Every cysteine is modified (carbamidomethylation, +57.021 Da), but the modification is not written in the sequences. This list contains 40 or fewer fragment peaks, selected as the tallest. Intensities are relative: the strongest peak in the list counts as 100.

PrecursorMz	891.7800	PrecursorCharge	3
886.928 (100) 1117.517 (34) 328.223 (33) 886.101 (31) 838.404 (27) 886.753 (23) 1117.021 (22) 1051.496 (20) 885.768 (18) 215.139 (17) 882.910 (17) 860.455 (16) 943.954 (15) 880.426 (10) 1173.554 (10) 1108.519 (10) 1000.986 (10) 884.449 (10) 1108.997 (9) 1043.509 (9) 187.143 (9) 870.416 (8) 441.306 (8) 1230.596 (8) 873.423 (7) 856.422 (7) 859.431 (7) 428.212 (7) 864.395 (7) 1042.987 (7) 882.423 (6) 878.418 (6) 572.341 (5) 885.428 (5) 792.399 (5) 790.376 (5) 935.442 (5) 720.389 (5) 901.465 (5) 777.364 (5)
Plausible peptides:
1) TLLIMTNNPPPCSITQQDKESASK: 90%
Mods: only the fixed ones | Precursor mass error: +1.2 ppm | Observed mass: 2672.318 Da | Residues the ladder does not order: T1-L2, P10-K24
Assigned peaks:
y16^2	886.928
y20^2+i	1117.517
b3	328.223
parent-NH3^3	886.101
y15^2	838.404
y20^2	1117.021
y19^2	1051.496
parent-H2O^3	885.768
b2	215.139
y17^2	943.954
y21^2	1173.554
y20-NH3^2	1108.519
y18^2	1000.986
b8-NH3	884.449
a2	187.143
b4	441.306
y19-NH3^2	1042.987
y16-NH3^2	878.418
b5	572.341
y17-NH3^2	935.442

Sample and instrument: The sample: run type: standard. For these spectra the fragmentation method was HCD. The sample consists of synthetic peptides.